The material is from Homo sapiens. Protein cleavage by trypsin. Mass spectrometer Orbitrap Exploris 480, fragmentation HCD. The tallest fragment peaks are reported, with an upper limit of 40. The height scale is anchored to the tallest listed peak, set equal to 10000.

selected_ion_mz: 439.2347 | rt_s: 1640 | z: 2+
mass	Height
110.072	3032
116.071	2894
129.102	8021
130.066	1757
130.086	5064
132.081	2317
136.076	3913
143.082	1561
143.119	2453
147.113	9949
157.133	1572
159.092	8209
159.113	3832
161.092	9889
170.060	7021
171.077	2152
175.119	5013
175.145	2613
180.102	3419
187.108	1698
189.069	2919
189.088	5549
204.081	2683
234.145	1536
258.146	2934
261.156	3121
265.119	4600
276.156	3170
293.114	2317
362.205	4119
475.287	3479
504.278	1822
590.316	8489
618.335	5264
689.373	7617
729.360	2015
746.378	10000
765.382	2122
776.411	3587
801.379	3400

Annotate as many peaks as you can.
129.102	y1-H2O
130.086	y1-NH3
147.113	y1
161.092	a2
171.077	b2-H2O
189.088	b2
261.156	y2
362.205	y3
475.287	y4
590.316	y5
689.373	y6
776.411	y7

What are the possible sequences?
* TSVDLTNK 0.99

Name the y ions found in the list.
y1, y2, y3, y4, y5, y6 and y7.

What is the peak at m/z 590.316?
The ion y5 accounts for m/z 590.316: the last 5 residues (DLTNK), charge 1+.

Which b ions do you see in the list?
b2.